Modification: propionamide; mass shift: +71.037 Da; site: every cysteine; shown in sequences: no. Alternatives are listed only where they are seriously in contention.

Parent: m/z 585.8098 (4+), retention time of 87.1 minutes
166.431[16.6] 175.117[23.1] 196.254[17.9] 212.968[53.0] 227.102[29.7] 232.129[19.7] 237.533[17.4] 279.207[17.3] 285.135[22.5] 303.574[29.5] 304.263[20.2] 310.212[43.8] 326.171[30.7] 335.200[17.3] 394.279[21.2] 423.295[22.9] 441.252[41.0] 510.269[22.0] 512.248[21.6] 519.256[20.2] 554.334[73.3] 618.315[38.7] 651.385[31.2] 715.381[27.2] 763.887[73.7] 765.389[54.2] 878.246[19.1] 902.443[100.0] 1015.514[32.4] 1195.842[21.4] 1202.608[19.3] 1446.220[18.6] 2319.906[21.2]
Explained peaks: y7 = 902.443 | y12 2+ = 763.887 | b5 = 554.334 | y6 = 765.389 | int PLV = 310.212 | b4 = 441.252 | y5 = 618.315 | y8 = 1015.514 | b6 = 651.385 | int PEV = 326.171 | int PE = 227.102 | y1 = 175.117 | int PLVI = 423.295 | int HF = 285.135 | int PEVW = 512.248 | y4 = 519.256
Plausible peptides:
* MPLVIPYPEVWIHFVTNER (99%)
Mods: none
Formula: C112H166N26O27S
Theoretical neutral mass: 2339.2136 Da
Mass error: -1.5 ppm
Matched intensity: 63%
Backbone bonds with an ion: 10 of 18
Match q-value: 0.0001
Protein: Cubilin (CUBN, F1MKV7)
Position in protein: 2653-2671
Order not fixed by the main ion series: M1-V4, P8-W11, T16-E18

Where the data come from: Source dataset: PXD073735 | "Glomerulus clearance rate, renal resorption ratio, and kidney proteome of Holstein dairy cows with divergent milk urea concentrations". The sample is from Bos taurus. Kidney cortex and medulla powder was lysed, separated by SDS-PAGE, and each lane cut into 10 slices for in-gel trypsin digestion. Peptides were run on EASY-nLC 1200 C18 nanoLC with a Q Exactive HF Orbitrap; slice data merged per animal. The sample: strain: German Holstein; material: kidney cortex and medulla; medium: total mixed ration, 15% crude protein. Enzymatic digestion was performed using trypsin. The instrument used was Q Exactive HF.